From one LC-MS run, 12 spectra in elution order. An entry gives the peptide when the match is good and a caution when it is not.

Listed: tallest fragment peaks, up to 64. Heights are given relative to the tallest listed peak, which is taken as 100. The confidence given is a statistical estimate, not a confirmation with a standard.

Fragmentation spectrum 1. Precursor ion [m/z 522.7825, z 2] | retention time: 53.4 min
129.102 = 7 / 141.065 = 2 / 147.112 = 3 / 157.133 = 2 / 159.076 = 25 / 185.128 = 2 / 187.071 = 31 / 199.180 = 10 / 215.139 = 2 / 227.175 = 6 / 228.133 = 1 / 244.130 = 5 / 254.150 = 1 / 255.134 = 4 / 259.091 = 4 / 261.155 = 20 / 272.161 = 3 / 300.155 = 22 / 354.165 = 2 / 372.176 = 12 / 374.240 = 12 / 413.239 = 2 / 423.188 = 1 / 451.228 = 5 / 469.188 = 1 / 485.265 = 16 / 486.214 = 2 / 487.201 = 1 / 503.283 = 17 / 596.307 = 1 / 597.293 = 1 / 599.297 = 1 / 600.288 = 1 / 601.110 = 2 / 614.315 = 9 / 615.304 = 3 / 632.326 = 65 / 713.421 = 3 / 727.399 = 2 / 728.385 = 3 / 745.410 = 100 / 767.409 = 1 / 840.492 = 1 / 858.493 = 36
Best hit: DALLEELNK, very high
Modified residues: none; Molecular formula: C45H77N11O17; Calculated mass: 1043.5499 Da; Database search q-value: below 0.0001
Fragment ions: y(1)-H2O at 129.102 | y(1) at 147.112 | int AL-CO at 157.133 | a(2) at 159.076 | int AL at 185.128 | b(2) at 187.071 | int LL-CO at 199.180 | int LL at 227.175 | int LN at 228.133 | y(2)-NH3 at 244.130 | int EE at 259.091 | y(2) at 261.155 | a(3) at 272.161 | b(3) at 300.155 | int LEE-H2O at 354.165 | int LEE at 372.176 | y(3) at 374.240 | b(4) at 413.239 | y(4) at 503.283 | y(5)-H2O at 614.315 | y(5)-NH3 at 615.304 | y(5) at 632.326 | y(6)-H2O at 727.399 | y(6)-NH3 at 728.385 | y(6) at 745.410 | y(7) at 858.493

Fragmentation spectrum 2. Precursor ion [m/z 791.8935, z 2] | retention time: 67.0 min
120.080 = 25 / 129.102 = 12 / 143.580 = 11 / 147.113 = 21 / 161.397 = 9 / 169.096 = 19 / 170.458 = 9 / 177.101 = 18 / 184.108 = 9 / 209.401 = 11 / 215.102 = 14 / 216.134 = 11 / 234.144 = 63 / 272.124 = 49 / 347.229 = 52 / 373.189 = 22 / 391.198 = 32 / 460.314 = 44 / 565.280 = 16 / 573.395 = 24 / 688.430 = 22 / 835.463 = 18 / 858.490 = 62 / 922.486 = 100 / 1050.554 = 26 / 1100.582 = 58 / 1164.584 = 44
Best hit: VDGFNQSM(+15.99)DLLLSK, very high
Modified residues: oxidation on M8; Molecular formula: C68H111N17O24S; Calculated mass: 1581.7709 Da; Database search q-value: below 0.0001
Fragment ions: immonium F at 120.080 | y(1)-H2O at 129.102 | y(1) at 147.113 | b(2) at 215.102 | y(2)-H2O at 216.134 | y(2) at 234.144 | b(3) at 272.124 | y(3) at 347.229 | y(4) at 460.314 | y(5) at 573.395 | y(6) at 688.430 | y(7) at 835.463 | y(8)-CH4SO at 858.490 | y(8) at 922.486 | y(9) at 1050.554 | y(10) at 1164.584

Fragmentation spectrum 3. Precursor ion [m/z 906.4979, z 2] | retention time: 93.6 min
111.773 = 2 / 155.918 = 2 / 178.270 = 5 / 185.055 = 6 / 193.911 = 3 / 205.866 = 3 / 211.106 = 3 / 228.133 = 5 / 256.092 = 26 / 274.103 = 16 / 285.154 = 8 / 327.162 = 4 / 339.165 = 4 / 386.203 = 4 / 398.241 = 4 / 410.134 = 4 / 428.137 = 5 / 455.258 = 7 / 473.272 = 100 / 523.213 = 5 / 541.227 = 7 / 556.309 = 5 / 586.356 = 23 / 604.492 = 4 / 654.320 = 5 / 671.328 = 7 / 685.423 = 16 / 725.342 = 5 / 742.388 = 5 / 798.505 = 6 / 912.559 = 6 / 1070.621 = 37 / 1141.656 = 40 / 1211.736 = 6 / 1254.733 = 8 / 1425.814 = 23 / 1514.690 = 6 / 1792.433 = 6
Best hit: DSAIGNLAGTNIVLPAGTK, low; DSAIGNIAGTNIVLPAGTK, low
Fragment ions (first sequence): b(2)-H2O at 185.055 | int NL at 228.133 | b(3)-H2O at 256.092 | b(3) at 274.103 | int IGN at 285.154 | int GTNI at 386.203 | int IGNL at 398.241 | y(5)-H2O at 455.258 | y(5) at 473.272 | b(6)-NH3 at 541.227 | y(6) at 586.356 | b(7) at 671.328 | y(7) at 685.423 | b(8)-NH3 at 725.342 | y(8) at 798.505 | y(9) at 912.559 | y(11) at 1070.621 | y(12) at 1141.656 | y(13) at 1254.733 | y(15) at 1425.814

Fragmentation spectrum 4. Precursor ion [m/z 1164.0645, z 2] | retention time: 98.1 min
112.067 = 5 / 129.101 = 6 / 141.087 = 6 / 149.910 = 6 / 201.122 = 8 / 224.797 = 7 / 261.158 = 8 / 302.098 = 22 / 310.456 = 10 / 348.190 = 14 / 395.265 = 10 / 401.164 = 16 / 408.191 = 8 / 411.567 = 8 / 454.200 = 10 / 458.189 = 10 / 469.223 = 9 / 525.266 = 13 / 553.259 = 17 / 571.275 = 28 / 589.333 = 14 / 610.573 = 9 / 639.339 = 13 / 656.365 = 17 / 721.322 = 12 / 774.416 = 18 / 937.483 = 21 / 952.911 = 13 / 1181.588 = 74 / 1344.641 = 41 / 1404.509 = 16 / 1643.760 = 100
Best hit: LGVGEDIPSDYPFYNAQISNK, high
Modified residues: none; Molecular formula: C105H155N25O35; Calculated mass: 2326.1117 Da; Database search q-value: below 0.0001
Fragment ions: y(1)-H2O at 129.101 | y(2) at 261.158 | int GED at 302.098 | y(3) at 348.190 | int YPF at 408.191 | b(6)-H2O at 553.259 | b(6) at 571.275 | y(5) at 589.333 | y(7) at 774.416 | y(8) at 937.483 | y(10) at 1181.588 | y(11) at 1344.641 | y(14) at 1643.760

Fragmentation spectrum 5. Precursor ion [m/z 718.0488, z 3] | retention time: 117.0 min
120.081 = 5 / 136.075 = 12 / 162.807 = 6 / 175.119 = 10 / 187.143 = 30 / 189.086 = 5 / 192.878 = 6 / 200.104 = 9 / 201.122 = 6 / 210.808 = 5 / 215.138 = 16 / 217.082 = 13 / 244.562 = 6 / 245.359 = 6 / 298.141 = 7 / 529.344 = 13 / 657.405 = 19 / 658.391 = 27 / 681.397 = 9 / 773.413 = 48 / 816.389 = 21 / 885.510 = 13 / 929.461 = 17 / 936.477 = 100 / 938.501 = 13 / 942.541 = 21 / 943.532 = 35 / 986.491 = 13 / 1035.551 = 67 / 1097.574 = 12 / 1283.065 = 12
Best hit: TIAQSFGTPTIVYDELQIR, high
Modified residues: none; Molecular formula: C97H154N24O31; Calculated mass: 2151.1212 Da; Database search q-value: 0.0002
Fragment ions: immonium F at 120.081 | immonium Y at 136.075 | y(1) at 175.119 | a(2) at 187.143 | int AQ at 200.104 | b(2) at 215.138 | y(4) at 529.344 | y(5) at 658.391 | y(6) at 773.413 | y(7) at 936.477 | b(10)-H2O at 986.491 | y(8) at 1035.551

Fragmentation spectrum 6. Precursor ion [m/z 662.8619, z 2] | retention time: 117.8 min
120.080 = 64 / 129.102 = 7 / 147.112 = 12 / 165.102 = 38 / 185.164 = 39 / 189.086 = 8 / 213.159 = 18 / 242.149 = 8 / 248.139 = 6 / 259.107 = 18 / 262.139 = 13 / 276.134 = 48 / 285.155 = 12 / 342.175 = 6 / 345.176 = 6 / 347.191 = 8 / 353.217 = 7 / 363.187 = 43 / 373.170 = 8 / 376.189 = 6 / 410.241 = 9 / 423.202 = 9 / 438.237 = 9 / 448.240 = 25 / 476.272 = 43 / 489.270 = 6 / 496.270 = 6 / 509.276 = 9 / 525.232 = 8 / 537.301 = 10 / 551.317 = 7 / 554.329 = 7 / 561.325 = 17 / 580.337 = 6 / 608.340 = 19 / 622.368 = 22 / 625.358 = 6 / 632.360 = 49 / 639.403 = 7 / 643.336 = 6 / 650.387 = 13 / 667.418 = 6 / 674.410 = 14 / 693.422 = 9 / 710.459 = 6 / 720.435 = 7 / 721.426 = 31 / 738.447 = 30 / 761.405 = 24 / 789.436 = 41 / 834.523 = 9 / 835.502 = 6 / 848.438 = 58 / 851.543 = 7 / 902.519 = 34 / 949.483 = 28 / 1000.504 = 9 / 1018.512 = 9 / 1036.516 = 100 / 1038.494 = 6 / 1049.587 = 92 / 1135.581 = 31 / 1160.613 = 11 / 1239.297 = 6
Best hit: FQFIDILTAEK, very high
Modified residues: none; Molecular formula: C63H97N13O18; Calculated mass: 1323.7075 Da; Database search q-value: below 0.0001
Fragment ions: immonium F at 120.080 | y(1)-H2O at 129.102 | y(1) at 147.112 | a(2) at 248.139 | b(2)-NH3 at 259.107 | b(2) at 276.134 | y(3) at 347.191 | int FID at 376.189 | b(3) at 423.202 | y(4) at 448.240 | int FIDI at 489.270 | y(5) at 561.325 | y(6) at 674.410 | y(7) at 789.436 | y(8) at 902.519
Probably co-isolated: VLNGLGIALVSTSEGVITDK, charge 3, m/z 662.71; its peaks: b(2) at 213.159 | y(2) at 262.139 | y(3) at 363.187 | y(4) at 476.272 | b(6) at 554.329 | y(6) at 632.360 | b(7) at 667.418 | b(8) at 738.447 | y(7) at 761.405 | y(8) at 848.438 | y(9) at 949.483 | y(10) at 1036.516 | y(11) at 1135.581

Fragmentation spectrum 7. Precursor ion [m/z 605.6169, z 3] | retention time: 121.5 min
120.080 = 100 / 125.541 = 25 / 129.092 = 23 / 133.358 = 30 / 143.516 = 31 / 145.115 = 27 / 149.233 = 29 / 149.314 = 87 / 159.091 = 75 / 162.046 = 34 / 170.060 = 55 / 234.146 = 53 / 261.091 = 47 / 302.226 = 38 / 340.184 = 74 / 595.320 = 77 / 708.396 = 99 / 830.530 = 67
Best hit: MEPIEFGGDMIDFVSK, high
Modified residues: none; Molecular formula: C81H123N17O26S2; Calculated mass: 1813.8267 Da; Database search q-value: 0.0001
Fragment ions: immonium F at 120.080 | y(2) at 234.146 | b(2) at 261.091 | int EPI at 340.184 | y(5) at 595.320 | y(6) at 708.396

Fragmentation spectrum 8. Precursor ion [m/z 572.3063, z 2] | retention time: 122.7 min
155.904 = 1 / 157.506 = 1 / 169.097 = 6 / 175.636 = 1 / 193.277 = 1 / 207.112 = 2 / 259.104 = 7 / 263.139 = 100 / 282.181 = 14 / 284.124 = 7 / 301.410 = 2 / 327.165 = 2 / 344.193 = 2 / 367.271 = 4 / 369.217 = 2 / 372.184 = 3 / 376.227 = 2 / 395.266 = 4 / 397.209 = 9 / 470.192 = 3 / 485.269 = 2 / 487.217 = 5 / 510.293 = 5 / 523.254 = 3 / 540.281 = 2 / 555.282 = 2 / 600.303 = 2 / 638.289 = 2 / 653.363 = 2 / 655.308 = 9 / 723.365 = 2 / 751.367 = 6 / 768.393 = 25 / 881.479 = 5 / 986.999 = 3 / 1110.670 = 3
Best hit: YVLSSQAFTK, low
Fragment ions: b(2) at 263.139 | b(3) at 376.227 | y(7)-NH3 at 751.367 | y(7) at 768.393 | y(8) at 881.479

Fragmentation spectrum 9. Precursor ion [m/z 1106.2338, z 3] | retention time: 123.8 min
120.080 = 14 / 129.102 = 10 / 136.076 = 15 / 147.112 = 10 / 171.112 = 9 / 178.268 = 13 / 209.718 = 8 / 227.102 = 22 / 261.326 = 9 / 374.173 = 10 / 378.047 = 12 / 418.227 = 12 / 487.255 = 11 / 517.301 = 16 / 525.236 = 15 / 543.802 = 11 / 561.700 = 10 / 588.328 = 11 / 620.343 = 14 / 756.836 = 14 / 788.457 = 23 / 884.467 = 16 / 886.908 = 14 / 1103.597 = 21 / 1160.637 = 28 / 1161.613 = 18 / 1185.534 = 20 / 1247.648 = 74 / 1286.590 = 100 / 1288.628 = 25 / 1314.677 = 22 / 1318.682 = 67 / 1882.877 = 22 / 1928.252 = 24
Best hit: KGAYTVYGSEETPEFLLLASGSEVSLAVEAAK, high
Modified residues: none; Molecular formula: C149H234N34O51; Calculated mass: 3315.6762 Da; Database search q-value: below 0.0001
Fragment ions: b(3)-H2O++ at 120.080 | y(1)-H2O at 129.102 | immonium Y at 136.076 | y(1) at 147.112 | int AV at 171.112 | int PE at 227.102 | int PEF at 374.173 | y(4) at 418.227 | int PEFL at 487.255 | y(5) at 517.301 | y(6) at 588.328 | b(6) at 620.343 | b(14)++ at 756.836 | y(8) at 788.457 | b(16)++ at 886.908 | y(11) at 1103.597 | y(12) at 1160.637 | b(11) at 1185.534 | y(13) at 1247.648 | b(12) at 1286.590 | y(14) at 1318.682

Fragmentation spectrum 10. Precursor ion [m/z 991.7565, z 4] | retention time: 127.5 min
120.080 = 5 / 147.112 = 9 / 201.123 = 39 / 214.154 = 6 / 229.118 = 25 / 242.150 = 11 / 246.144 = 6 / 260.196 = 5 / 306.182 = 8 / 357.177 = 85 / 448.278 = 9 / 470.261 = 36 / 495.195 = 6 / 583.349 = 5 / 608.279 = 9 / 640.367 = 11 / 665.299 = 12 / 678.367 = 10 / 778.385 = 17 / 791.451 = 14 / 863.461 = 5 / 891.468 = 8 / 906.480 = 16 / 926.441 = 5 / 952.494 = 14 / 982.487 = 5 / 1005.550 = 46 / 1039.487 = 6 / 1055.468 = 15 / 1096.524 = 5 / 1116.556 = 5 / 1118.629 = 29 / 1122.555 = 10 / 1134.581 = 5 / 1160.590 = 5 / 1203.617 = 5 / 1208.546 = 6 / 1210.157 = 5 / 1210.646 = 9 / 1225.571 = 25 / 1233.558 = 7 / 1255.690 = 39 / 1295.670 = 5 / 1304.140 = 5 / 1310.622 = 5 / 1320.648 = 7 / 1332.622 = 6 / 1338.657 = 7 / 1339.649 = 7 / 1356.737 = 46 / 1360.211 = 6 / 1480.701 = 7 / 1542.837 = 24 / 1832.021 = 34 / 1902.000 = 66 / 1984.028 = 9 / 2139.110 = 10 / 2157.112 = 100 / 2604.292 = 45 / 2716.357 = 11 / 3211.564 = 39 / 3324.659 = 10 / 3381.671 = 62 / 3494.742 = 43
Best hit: DIQILGIGENGHIGFNEPGTPFDSVTHIVDLTESTIK, very high
Modified residues: none; Molecular formula: C176H275N45O59; Calculated mass: 3962.9902 Da; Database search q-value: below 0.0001
Fragment ions: immonium F at 120.080 | y(1) at 147.112 | a(2) at 201.123 | int IQ-CO at 214.154 | b(2) at 229.118 | int IQ at 242.150 | y(2) at 260.196 | b(3) at 357.177 | y(4) at 448.278 | b(4) at 470.261 | b(5) at 583.349 | b(6) at 640.367 | y(6) at 678.367 | y(7) at 791.451 | y(8) at 906.480 | y(9) at 1005.550 | y(10) at 1118.629 | y(21)-H2O++ at 1134.581 | y(11) at 1255.690 | y(12) at 1356.737 | y(14) at 1542.837 | y(17) at 1902.000 | y(20)-H2O at 2139.110 | y(20) at 2157.112 | y(24) at 2604.292 | y(30) at 3211.564 | y(31) at 3324.659 | y(32) at 3381.671 | y(33) at 3494.742

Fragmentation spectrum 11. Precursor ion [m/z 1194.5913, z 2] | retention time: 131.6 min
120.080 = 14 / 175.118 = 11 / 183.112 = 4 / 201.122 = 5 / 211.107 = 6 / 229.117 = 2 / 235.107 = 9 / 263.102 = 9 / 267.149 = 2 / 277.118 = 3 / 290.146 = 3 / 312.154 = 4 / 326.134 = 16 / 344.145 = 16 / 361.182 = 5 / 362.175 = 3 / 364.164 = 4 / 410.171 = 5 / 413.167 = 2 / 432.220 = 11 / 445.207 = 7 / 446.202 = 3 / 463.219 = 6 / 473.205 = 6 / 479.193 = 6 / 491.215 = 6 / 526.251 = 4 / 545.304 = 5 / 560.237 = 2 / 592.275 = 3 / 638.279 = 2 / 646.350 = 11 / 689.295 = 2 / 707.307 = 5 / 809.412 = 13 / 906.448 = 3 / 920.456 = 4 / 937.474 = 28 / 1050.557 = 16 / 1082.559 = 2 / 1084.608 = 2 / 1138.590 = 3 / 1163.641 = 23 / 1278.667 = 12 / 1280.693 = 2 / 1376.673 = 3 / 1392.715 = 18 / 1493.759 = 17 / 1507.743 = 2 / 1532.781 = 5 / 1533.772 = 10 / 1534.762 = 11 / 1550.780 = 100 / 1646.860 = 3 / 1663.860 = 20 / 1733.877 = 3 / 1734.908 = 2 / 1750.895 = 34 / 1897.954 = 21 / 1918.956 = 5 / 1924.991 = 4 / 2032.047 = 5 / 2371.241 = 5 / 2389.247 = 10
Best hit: EVDFFSIGTNDLIQYTLAADR, very high
Modified residues: none; Molecular formula: C107H162N26O36; Calculated mass: 2387.1645 Da; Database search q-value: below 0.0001
Fragment ions: immonium F at 120.080 | y(1) at 175.118 | a(2) at 201.122 | b(2)-H2O at 211.107 | b(2) at 229.117 | int FS at 235.107 | int DF at 263.102 | y(2) at 290.146 | b(3)-H2O at 326.134 | b(3) at 344.145 | y(3) at 361.182 | int DFF at 410.171 | y(4) at 432.220 | a(4) at 463.219 | b(4)-H2O at 473.205 | b(4) at 491.215 | y(5) at 545.304 | b(5) at 638.279 | y(6) at 646.350 | b(6)-H2O at 707.307 | y(7) at 809.412 | y(8)-NH3 at 920.456 | y(8) at 937.474 | y(9) at 1050.557 | y(10) at 1163.641 | y(11) at 1278.667 | y(12) at 1392.715 | y(13) at 1493.759 | y(14)-H2O at 1532.781 | y(14) at 1550.780 | y(15) at 1663.860 | y(16)-NH3 at 1733.877 | y(16) at 1750.895 | y(17) at 1897.954

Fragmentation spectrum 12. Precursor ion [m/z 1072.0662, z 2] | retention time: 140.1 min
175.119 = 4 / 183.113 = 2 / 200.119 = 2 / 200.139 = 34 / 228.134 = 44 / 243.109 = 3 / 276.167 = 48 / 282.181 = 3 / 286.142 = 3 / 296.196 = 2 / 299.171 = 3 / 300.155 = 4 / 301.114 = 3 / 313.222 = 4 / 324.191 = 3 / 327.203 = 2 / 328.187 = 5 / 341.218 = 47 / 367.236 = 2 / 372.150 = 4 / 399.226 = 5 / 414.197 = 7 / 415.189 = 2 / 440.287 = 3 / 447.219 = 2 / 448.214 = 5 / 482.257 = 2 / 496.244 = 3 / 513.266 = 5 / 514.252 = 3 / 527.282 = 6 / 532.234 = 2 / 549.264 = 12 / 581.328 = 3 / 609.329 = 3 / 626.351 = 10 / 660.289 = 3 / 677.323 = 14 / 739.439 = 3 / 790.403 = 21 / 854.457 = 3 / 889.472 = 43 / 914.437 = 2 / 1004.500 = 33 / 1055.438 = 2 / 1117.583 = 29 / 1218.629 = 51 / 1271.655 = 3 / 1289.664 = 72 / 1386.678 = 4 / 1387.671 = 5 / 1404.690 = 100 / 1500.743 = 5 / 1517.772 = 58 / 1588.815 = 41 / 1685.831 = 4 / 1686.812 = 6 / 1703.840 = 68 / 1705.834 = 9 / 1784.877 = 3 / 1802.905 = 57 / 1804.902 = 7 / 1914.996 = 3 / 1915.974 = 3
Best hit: NLIVDALDATLDVLQTGDTR, very high
Modified residues: none; Molecular formula: C91H155N25O34; Calculated mass: 2142.1168 Da; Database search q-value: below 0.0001
Fragment ions: y(1) at 175.119 | a(2) at 200.139 | b(2) at 228.134 | y(2) at 276.167 | int VDA at 286.142 | int DAL at 300.155 | a(3) at 313.222 | b(3)-NH3 at 324.191 | int IVD at 328.187 | b(3) at 341.218 | b(4) at 440.287 | y(4) at 448.214 | y(5)-NH3 at 532.234 | y(5) at 549.264 | b(6)-NH3 at 609.329 | b(6) at 626.351 | y(6)-NH3 at 660.289 | y(6) at 677.323 | b(7) at 739.439 | y(7) at 790.403 | b(8) at 854.457 | y(8) at 889.472 | y(9) at 1004.500 | y(10) at 1117.583 | y(11) at 1218.629 | y(12)-H2O at 1271.655 | y(12) at 1289.664 | y(13)-H2O at 1386.678 | y(13)-NH3 at 1387.671 | y(13) at 1404.690 | y(14)-NH3 at 1500.743 | y(14) at 1517.772 | y(15) at 1588.815 | y(16)-H2O at 1685.831 | y(16)-NH3 at 1686.812 | y(16) at 1703.840 | y(17) at 1802.905 | y(18) at 1915.974

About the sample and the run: Taxonomy: Staphylococcus aureus. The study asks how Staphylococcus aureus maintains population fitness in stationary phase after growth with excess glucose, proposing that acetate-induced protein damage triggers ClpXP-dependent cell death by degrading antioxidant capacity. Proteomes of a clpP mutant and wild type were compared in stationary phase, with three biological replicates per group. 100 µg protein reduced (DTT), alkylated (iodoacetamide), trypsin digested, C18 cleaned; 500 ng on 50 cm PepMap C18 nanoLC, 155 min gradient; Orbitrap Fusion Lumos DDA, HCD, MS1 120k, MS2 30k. For digestion, trypsin was used. The instrument used was Orbitrap Fusion Lumos.